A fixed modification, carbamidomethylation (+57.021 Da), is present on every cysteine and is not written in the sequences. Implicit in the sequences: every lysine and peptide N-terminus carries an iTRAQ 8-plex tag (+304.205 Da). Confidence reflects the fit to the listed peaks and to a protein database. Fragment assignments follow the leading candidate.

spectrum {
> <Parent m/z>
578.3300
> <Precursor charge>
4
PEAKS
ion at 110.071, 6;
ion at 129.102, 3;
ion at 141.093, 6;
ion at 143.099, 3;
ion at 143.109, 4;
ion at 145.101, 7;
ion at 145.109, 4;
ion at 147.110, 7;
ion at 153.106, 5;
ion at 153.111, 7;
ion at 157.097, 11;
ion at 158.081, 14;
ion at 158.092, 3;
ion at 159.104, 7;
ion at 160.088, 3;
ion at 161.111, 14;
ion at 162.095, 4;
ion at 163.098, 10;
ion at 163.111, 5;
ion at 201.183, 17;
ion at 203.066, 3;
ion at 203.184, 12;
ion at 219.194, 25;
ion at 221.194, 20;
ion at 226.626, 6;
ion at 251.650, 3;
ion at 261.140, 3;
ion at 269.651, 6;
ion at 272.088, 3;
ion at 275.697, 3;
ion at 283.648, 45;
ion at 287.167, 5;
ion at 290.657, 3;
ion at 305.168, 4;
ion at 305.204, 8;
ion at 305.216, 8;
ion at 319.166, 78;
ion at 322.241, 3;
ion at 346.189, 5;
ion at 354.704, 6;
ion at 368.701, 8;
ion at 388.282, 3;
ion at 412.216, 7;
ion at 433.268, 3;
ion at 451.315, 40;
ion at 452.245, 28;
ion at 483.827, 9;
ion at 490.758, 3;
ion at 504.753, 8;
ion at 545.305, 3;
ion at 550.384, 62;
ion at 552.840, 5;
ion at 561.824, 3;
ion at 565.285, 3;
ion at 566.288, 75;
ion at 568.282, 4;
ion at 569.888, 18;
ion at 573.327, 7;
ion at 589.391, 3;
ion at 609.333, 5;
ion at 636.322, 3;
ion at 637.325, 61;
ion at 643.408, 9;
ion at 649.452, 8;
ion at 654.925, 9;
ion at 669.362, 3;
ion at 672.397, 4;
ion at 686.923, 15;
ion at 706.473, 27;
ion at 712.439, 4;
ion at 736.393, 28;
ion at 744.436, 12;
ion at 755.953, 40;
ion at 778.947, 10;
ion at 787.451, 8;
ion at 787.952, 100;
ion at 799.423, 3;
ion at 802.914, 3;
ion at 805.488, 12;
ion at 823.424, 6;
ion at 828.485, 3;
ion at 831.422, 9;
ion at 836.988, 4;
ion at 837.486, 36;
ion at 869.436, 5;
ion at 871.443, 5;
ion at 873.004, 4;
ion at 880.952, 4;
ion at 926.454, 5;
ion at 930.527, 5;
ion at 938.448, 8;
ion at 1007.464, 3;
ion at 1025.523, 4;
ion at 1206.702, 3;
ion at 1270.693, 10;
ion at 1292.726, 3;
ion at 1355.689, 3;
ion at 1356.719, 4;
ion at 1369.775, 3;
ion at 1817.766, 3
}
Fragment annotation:
451.315  y1+
550.384  y2+
275.697  y2++
649.452  y3+
706.473  y4+
569.888  y5++
643.408  y6++
686.923  y7++
744.436  y8++
787.952  y9++
837.486  y10++
873.004  y11++
452.245  b1+
566.288  b2+
637.325  b3+
736.393  b4+
823.424  b5+
938.448  b6+
802.914  b9++
831.422  b10++
880.952  b11++
654.925  y7-CH4SO++
712.439  y8-CH4SO++
755.953  y9-CH4SO++
778.947  y9-H2O++
805.488  y10-CH4SO++
828.485  y10-H2O++
573.327  b3-CH4SO+
672.397  b4-CH4SO+
1007.464  b7-H2O+
609.333  a3+
129.102  int(GV-CO)
157.097  int(GV)
203.066  int(SD)
589.391  int(KGV)
305.216  intact tag
Call: M(ox)NAVSDSM(ox)KGVVK
Est. probability: 99%
Close rivals: nothing close
Modifications: oxidation on M1 and oxidation on M8 | Molecular formula: C77[13C]21H172N25[15N]3O30S2 | Calculated monoisotopic mass: 2309.2851 Da | Mass error: +2.5 ppm | Matched intensity: 58% | Cleavages seen: 12 of 12 | Observed mass: 2309.291 Da | Order not fixed by the main ion series: none

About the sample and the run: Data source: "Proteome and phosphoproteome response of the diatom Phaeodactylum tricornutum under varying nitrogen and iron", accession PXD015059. The material is from Phaeodactylum tricornutum. Sample details: material: cells; fraction: fraction 2. The mass spectrometer used for acquisition was LTQ Orbitrap Velos.